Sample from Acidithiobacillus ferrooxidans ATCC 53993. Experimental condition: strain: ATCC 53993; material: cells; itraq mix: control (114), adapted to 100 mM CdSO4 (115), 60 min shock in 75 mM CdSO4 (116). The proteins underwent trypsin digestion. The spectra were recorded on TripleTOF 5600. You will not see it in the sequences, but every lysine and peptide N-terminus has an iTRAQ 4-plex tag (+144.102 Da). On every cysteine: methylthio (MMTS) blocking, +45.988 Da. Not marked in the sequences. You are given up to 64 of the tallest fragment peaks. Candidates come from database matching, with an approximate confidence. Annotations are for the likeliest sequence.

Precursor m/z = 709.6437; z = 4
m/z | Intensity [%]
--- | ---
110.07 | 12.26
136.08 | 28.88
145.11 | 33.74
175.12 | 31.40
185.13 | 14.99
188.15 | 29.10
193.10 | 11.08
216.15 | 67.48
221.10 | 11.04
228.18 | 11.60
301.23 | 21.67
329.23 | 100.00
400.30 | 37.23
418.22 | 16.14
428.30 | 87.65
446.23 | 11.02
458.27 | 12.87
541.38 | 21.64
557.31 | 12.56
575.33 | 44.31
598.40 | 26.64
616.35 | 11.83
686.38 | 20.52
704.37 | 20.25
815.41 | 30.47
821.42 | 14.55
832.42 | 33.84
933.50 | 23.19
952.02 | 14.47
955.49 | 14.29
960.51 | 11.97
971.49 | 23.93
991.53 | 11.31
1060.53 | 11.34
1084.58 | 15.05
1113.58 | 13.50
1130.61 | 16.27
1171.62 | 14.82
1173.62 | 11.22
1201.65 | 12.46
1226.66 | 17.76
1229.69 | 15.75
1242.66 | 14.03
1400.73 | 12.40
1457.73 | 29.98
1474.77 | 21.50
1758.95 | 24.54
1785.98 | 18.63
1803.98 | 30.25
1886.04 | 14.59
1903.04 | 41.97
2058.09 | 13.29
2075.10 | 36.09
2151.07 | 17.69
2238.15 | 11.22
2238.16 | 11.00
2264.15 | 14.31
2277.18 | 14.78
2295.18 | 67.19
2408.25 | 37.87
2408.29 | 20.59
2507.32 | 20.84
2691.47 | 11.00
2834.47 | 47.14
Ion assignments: y1 +R 175.12; y5 575.33; y6 +E 704.37; y7 +Q 832.42; y14 1474.77; y16 +GK 1803.98; y17 +V 1903.04; y17 2+ 952.02; y19 +GD 2075.10; y20 +Y 2238.16; y21 +G 2295.18; y22 +L 2408.29; y23 +V 2507.32; b1 +A 216.15; b2 +L 329.23; b3 +V 428.30; b4 +L 541.38; b5 +G 598.40; b8 +YGD 933.50; y6-H2O 686.38; y7-NH3 815.41; y8-NH3 971.49; y9-NH3 1084.58; y10-NH3 1171.62; y11-NH3 1242.66; y13-NH3 1400.73; y14-NH3 1457.73; y16-H2O 1785.98; y17-NH3 1886.04; y19-NH3 2058.09; y21-H2O 2277.18; a1 188.15; a2 301.23; a3 400.30; immonium Y 136.08
Peptide call: ALVLGYGDVGKGSAASLRQEGMIVR
Confidence: very high
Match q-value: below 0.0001 | Source protein: Adenosylhomocysteinase (ahcY, A0A2W1K676) | Position in protein: 221-245 | Protein's organism: Acidithiobacillus ferrooxidans